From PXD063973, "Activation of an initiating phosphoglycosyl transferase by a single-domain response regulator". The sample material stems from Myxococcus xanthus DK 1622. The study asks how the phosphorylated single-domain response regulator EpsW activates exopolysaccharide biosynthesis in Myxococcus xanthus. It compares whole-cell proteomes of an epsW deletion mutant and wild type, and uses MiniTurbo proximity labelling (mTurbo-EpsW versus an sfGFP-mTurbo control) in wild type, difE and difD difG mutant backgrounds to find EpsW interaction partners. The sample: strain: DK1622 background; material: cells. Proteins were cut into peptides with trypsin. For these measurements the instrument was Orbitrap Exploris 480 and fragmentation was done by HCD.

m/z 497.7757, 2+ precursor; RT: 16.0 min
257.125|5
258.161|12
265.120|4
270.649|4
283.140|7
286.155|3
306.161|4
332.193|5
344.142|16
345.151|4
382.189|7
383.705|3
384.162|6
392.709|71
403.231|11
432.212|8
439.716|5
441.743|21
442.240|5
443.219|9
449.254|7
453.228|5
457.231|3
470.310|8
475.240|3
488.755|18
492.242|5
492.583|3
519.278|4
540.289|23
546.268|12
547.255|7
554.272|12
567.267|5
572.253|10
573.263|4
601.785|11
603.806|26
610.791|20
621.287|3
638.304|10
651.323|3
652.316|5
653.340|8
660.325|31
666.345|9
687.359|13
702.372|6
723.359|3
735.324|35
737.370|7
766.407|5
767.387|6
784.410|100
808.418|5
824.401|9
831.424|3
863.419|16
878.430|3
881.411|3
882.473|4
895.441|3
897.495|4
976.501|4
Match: PLPFHANAK - almost certain, 99%
Mods: none | Calculated monoisotopic mass: 993.5396 Da | Share of listed intensity explained: 40% | Backbone bonds with an ion: 6 of 8 | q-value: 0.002 | Species: Myxococcus xanthus | Cleavage: one end was not made by the enzyme | Residues whose order the peaks leave open: N7-K9
Annotation: {"y7": 784.410, "y7²⁺": 392.709, "y5": 540.289, "y6": 687.359, "y4": 403.231, "int(PFHANA)": 638.304, "y8²⁺": 449.254, "int(PFH)": 382.189, "y7-NH3": 767.387, "int(PFHA)": 453.228, "y3": 332.193, "int(ANA)": 257.125, "int(PFHAN)": 567.267, "y8": 897.495, "y5²⁺": 270.649, "b8-NH3": 831.424}